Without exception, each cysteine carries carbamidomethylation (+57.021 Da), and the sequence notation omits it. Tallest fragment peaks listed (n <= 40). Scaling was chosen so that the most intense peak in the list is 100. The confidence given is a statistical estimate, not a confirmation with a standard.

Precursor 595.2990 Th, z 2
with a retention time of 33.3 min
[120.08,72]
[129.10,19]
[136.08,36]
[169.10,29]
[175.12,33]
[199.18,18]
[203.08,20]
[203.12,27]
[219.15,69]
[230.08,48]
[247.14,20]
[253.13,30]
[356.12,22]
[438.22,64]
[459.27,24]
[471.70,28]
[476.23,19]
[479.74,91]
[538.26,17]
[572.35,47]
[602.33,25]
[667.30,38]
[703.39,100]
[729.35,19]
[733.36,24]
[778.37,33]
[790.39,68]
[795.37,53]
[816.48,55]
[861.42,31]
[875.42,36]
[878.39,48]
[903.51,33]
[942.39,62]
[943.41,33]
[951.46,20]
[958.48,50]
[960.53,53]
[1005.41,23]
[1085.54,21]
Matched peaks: 175.12 = y_1, 459.27 = y_4, 572.35 = y_5, 703.39 = y_6, 816.48 = y_7, 903.51 = y_8, 960.53 = y_9, 230.08 = b_2, 356.12 = b_4-H2O
Proposed sequence: NDGSIMLQGVR
Confidence: 0.99
Error: -7.3 ppm; Explained intensity: 27%; From protein: Junctional adhesion molecule-like (JAML, Q86YT9); Location: 215-225; Taxon: Homo sapiens
Looks chimeric with: MVPAGMGAGLER (2+, m/z 594.79): 602.33 = y_6, 733.36 = y_7, 790.39 = y_8, 861.42 = y_9, 958.48 = y_10

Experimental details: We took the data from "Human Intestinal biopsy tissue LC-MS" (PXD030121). The sample was sourced from Homo sapiens. Biopsy ground in liquid nitrogen, TCA/acetone precipitation, urea solubilisation, reduction/alkylation, trypsin digestion; EASY-nLC 1200 nanoflow LC, Orbitrap Exploris 480, label-free. Sample details: material: colon biopsy tissue; clinical group: severe ulcerative colitis; treatment: none (no infliximab history). Cleavage enzyme: trypsin. Measured on Orbitrap Exploris 480 (HCD).